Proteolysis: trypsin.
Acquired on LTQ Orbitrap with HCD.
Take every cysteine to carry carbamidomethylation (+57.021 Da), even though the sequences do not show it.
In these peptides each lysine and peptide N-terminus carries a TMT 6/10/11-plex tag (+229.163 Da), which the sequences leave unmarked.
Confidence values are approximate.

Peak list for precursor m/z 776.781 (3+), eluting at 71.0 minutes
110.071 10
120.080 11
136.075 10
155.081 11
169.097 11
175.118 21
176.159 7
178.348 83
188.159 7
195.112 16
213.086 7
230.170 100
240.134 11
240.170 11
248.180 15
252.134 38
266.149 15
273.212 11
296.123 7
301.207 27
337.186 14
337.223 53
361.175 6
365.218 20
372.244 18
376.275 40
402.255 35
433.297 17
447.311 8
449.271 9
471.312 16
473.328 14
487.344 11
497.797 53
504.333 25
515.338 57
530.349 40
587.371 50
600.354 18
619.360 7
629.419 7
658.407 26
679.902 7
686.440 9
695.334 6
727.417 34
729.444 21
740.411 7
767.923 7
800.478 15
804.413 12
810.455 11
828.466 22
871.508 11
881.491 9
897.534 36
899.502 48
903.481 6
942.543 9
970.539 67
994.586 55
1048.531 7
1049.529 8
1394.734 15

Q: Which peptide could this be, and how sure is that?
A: ATLPDTAAPPGLPPAAAGPGK
Conf.: 99%

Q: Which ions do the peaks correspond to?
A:
mz,ion
376.275,y1+
433.297,y2+
530.349,y3+
587.371,y4+
658.407,y5+
729.444,y6+
800.478,y7+
897.534,y8+
449.271,y8++
994.586,y9+
497.797,y9++
679.902,y13++
301.207,b1+
402.255,b2+
515.338,b3+
727.417,b5+
828.466,b6+
899.502,b7+
970.539,b8+
810.455,b6-H2O+
881.491,b7-H2O+
273.212,a1+
487.344,a3+
871.508,a7+
942.543,a8+
155.081,int(PG)
169.097,int(AP)
195.112,int(PP)
213.086,int(PD)
240.134,int(AAP)
252.134,int(PPG)
266.149,int(APP)
337.186,int(AAPP)
365.218,int(PPGL)
230.170,cleaved tag

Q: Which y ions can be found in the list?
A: y1, y2, y3, y4, y5, y6, y7, y8, y9 and y13.

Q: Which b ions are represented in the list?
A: b1, b2, b3, b5, b6, b7 and b8.

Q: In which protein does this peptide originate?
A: Protein mono-ADP-ribosyltransferase PARP14 (PARP14, Q460N5, Homo sapiens), residues 980 to 1000.

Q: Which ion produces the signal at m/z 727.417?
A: The identity of the m/z 727.417 peak is b5+: the first 5 residues (ATLPD), charge 1+.